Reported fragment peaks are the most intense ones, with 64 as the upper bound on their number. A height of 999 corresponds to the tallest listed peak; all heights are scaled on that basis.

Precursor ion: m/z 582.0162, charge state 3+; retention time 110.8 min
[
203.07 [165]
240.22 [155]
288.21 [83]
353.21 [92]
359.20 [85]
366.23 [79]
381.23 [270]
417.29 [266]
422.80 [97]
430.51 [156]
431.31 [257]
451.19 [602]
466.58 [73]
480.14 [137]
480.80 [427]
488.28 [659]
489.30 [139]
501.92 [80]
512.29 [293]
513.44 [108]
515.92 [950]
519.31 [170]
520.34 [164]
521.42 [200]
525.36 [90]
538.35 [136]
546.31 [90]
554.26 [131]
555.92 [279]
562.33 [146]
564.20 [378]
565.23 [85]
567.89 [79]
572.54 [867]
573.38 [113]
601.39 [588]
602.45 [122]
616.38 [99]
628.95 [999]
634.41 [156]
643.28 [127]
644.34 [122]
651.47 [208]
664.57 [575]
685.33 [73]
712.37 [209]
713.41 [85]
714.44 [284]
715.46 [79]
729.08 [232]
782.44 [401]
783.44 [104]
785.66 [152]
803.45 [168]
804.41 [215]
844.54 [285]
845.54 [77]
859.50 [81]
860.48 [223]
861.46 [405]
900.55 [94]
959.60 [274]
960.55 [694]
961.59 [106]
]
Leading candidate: [+304.2071]-ELSPLWLLAELR [0.99]
Chemical formula: C76[13C]7H135N17[15N]2O21 | Theoretical neutral mass: 1743.0255 Da | Taxon: Homo sapiens
Peak labels: 288.21 -> y2; 366.23 -> b4^2; 417.29 -> y3; 451.19 -> y7^2; 488.28 -> y4; 489.30 -> y4 isotope; 515.92 -> b6^2; 519.31 -> a2; 555.92 -> y9^2; 572.54 -> b7^2; 601.39 -> y5; 602.45 -> y5 isotope; 616.38 -> b3-H2O; 628.95 -> b8^2; 634.41 -> b3; 664.57 -> b9^2; 714.44 -> y6; 715.46 -> y6 isotope; 729.08 -> b10^2; 785.66 -> b11^2; 844.54 -> b5; 845.54 -> b5 isotope; 900.55 -> y7

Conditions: In terms of species, the sample is from Homo sapiens. Experimental condition: material: retina (macular punch inferior to fovea); mixed in multiplex: post-mortem interval 12 h and 18 h, 7 donors; fraction: high pH fraction 32% acetonitrile. Digested with trypsin. The peptide ions were fragmented by CID; the mass spectrometer was Orbitrap Eclipse. Low-resolution MS/MS; allow 0.5 m/z on fragment masses.